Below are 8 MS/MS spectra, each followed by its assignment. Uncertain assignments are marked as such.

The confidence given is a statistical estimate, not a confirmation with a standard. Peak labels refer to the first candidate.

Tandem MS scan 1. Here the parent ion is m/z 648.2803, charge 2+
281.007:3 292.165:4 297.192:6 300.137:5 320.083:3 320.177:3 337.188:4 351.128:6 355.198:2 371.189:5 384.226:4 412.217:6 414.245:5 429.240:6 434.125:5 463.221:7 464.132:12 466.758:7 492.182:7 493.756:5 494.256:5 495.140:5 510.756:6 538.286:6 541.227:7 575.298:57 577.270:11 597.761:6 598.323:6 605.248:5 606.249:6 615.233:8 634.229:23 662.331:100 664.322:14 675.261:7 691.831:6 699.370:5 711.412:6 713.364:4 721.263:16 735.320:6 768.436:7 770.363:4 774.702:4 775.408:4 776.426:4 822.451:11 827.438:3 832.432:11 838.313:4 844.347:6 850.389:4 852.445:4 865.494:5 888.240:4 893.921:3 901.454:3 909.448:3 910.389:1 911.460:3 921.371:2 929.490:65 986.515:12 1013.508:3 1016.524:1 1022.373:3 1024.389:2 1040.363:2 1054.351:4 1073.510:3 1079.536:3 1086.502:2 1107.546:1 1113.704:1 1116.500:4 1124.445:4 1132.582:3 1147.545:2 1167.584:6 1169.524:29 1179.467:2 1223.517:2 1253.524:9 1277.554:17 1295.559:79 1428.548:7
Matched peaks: int. PGLS (355.198), b4 (464.132), y10^2 (493.756), y10^2+i (494.256), y5 (575.298), b6 (634.229), y6 (662.331), b7 (721.263), y7 (775.408), y8 (832.432), y9-18 (911.460), y9 (929.490), y10 (986.515), b10 (1022.373), parent (1295.559)
Best hit: C(cys)SGPGLSP(ox)GMVR
Match probability: 0.70
Competing matches: C(cys)SGPGLSPGM(ox)VR [0.20]
Too few site-determining ions to place the modification firmly.
Precursor neutral mass: 1294.546 Da

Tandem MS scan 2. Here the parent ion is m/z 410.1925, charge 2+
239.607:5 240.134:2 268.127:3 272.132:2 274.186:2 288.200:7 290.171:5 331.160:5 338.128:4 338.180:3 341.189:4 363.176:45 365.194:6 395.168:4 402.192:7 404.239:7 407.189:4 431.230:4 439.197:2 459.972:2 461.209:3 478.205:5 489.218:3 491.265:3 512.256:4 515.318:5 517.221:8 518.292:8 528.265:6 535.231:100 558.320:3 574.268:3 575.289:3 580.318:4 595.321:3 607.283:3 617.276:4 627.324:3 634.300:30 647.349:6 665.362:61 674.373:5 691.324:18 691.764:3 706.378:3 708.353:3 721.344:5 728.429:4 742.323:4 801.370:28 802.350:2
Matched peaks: y4^2 (239.607), b3-17 (268.127), y3 (363.176), b5-18 (439.197), y4 (478.205), y5-18 (517.221), y5 (535.231), y6-17 (617.276), y6 (634.300), y7 (691.324)
Best hit: QGVGDMGR
Match probability: 0.99
Competing matches: none in contention
Intensity explained: 47%
Precursor neutral mass: 818.370 Da
Residues whose order the peaks leave open: M6-R8

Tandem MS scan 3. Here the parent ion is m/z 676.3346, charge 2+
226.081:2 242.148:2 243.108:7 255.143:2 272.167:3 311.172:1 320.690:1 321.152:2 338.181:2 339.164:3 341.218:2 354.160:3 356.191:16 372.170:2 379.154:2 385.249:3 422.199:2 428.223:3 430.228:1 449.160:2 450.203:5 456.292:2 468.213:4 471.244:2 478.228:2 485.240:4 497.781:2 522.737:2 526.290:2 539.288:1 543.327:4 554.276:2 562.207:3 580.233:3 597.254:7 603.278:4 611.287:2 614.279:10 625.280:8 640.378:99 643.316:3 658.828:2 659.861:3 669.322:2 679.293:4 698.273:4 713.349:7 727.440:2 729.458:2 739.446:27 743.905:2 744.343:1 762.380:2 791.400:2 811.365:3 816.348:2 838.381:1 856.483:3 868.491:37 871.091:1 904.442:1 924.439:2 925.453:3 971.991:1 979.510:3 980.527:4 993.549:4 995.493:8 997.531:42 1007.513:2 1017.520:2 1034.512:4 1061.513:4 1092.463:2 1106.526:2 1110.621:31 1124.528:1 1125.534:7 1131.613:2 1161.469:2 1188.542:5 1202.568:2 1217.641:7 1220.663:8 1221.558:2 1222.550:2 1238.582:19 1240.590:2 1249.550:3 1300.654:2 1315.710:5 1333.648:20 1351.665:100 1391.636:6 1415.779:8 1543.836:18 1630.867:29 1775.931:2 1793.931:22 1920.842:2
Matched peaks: b3-18 (339.164), y4 (428.223), b9-17^2 (522.737), b11^2 (603.278), y11-17^2 (611.287), b6 (698.273), y7 (791.400), b7 (811.365), b8 (924.439), y9 (995.493), b9 (1061.513), y10-18 (1106.526), y10 (1124.528), b11-17 (1188.542), y11-17 (1221.558), y11 (1238.582), parent (1351.665)
Best hit: INEGFDLLHSGK, carrying a sodium ion in place of a proton (+21.982 Da) at an undetermined site
Match probability: 0.40
Competing matches: none in contention
Precursor neutral mass: 1350.655 Da

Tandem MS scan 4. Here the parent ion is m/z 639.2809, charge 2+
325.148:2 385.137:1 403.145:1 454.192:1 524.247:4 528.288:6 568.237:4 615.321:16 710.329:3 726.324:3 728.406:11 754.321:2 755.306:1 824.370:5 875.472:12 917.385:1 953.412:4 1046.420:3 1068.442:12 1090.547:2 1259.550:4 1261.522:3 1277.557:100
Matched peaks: no assignments
Best hit: unidentified
Precursor neutral mass: 1276.547 Da

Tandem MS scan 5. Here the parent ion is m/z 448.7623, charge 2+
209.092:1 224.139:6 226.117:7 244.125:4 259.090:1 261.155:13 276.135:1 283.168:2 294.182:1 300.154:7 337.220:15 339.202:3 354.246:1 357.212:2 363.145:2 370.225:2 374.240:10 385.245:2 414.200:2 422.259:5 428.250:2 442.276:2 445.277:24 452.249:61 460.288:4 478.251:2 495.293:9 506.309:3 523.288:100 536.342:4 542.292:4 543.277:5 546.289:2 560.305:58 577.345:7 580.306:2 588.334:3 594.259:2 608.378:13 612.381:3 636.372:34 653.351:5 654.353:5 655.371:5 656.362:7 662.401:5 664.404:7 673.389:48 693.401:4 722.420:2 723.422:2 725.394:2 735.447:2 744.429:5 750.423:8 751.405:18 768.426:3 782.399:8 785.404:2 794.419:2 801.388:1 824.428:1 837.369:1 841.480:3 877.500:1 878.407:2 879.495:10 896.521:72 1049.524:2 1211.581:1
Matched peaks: no assignments
Best hit: unidentified
Precursor neutral mass: 895.510 Da

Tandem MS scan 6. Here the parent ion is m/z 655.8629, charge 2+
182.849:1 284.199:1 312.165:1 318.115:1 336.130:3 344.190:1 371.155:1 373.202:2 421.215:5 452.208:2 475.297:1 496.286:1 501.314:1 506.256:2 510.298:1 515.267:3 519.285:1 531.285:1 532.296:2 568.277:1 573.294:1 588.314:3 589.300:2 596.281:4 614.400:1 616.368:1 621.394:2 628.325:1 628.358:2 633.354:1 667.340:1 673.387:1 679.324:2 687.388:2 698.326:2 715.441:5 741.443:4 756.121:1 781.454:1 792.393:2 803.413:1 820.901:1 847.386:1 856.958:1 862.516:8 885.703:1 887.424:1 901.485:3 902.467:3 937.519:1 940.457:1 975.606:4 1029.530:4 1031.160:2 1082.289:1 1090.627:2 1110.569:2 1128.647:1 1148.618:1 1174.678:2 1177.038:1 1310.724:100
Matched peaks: b3-18 (318.115), b3 (336.130), y5 (501.314), b10-18^2 (531.285), b5 (596.281), y6 (614.400), b6-18 (679.324), y7 (715.441), y8 (862.516), y9 (975.606), y10 (1090.627), parent (1310.724)
Best hit: (+26)-HGDIFTILVGGR
Match probability: 0.80
Competing matches: none in contention
Precursor neutral mass: 1309.711 Da

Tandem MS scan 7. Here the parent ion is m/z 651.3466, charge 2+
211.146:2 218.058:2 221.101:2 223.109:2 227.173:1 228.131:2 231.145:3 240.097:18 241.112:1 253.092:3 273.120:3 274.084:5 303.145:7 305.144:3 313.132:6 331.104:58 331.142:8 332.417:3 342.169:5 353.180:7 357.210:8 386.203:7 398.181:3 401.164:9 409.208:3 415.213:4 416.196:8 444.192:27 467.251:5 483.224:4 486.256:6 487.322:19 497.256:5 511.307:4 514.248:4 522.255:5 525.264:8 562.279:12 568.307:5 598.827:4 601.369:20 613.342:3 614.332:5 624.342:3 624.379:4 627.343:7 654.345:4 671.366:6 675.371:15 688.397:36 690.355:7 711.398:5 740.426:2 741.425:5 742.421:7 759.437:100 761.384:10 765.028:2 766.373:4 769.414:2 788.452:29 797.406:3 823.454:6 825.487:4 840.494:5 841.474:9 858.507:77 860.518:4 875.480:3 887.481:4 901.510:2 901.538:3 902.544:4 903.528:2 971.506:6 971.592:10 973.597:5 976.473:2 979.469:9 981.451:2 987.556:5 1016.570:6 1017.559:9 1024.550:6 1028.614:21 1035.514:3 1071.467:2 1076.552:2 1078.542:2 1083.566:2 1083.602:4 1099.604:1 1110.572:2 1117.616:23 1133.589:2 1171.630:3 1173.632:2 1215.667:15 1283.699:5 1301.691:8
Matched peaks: y3-17 (398.181), b4 (401.164), y3 (415.213), a5 (486.256), b5 (514.248), y4 (562.279), y10-18^2 (598.827), b6 (627.343), y5 (675.371), b7 (740.426), y6 (788.452), b8 (887.481), y7 (901.538), y8 (1016.570), b9 (1024.550), y9-18 (1099.604), y9 (1117.616), parent (1301.691)
Best hit: SPTDILLFHMK
Match probability: 0.99
Competing matches: none in contention
Intensity explained: 17%
Precursor neutral mass: 1300.679 Da
Residues whose order the peaks leave open: S1-P2, M10-K11

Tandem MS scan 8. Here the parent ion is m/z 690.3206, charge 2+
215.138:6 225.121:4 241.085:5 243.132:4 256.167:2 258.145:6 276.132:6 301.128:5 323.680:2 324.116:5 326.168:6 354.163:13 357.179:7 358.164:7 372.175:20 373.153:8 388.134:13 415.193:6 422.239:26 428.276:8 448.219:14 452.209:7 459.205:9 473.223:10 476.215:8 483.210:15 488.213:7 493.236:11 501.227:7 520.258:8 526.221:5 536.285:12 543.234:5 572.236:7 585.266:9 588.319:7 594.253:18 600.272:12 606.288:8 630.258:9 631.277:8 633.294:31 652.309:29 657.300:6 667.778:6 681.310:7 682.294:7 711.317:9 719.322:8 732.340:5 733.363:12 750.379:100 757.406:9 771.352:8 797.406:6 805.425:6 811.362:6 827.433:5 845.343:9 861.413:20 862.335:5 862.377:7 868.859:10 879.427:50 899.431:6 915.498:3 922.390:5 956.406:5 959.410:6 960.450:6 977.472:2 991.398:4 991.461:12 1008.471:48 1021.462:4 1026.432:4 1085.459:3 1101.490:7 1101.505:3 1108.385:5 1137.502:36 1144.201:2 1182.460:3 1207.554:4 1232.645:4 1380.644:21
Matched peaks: a2 (215.138), b2-18 (225.121), b2 (243.132), y2-17 (258.145), int. FQ (276.132), b3-18 (354.163), int. EEV (358.164), b3 (372.175), int. EEE (388.134), y3 (422.239), a4 (473.223), int. VN(deam)NF (476.215), b4-18 (483.210), b4 (501.227), y4 (536.285), b5 (630.258), parent-18^2 (681.310), b6-18 (711.317), y6-17 (733.363), y6 (750.379), y7-18 (861.413), y7-17 (862.377), y7 (879.427), y8 (1008.471), y9 (1137.502)
Best hit: ELEEEVN(deam)NFQK
Match probability: 0.85
Competing matches: ELEEEVNN(deam)FQK [0.10]
Too few site-determining ions to place the modification firmly.
Intensity explained: 50%
Precursor neutral mass: 1378.627 Da
Residues whose order the peaks leave open: E1-L2, V6-N7, F9-K11

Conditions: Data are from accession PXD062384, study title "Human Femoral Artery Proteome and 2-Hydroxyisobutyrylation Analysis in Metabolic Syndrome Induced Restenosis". Sample origin: Homo sapiens. The study examines how metabolic syndrome relates to restenosis after stenting in peripheral arterial disease, profiling the proteome and lysine 2-hydroxyisobutyrylation (Khib) in human femoral artery tissue. Whole-proteome and Khib-modified peptide analyses were performed on restenotic vessels from patients with and without metabolic syndrome. Enzyme used for proteolysis: trypsin. Data were collected on timsTOF Pro. Fragments with a clear isotope pattern were recalculated as singly charged ions.